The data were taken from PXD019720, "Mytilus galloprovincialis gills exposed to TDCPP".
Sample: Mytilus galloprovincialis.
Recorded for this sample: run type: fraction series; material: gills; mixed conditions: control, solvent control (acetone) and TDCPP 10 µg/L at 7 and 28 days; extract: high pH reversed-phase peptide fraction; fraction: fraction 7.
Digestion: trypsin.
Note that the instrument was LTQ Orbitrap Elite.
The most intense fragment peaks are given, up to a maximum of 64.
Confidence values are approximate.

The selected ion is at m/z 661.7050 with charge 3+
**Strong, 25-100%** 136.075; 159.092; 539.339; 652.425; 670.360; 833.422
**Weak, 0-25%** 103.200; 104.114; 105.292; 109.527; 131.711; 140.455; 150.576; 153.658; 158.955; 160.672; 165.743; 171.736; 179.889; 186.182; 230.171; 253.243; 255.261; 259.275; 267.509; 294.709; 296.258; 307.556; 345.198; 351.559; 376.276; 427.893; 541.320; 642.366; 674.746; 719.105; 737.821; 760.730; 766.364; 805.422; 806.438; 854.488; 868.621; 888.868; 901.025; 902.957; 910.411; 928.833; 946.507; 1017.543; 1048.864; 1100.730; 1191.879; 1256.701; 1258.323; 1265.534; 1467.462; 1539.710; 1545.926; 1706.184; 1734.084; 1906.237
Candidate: (+229.16)-DPVEYIAQWLYK(+229.16) (99%)
Modifications: a TMT 6/10/11-plex tag on the N-terminus and a TMT 6/10/11-plex tag on K12
Calculated monoisotopic mass: 1982.0919 Da
Precursor mass error: +0.6 ppm
Cleavages seen: 9 of 11
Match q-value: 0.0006
Taxon: Mytilus galloprovincialis
Observed mass: 1982.093 Da
Residues whose order the peaks leave open: P2-V3, Q8-W9
Peaks accounted for: {"y1": 376.28, "y2": 539.34, "y3": 652.43, "b1": 345.20, "b3": 541.32, "b4": 670.36, "b5": 833.42, "b6": 946.51, "b7": 1017.54, "a4": 642.37, "imm Y": 136.08, "imm W": 159.09, "tag ion": 230.17}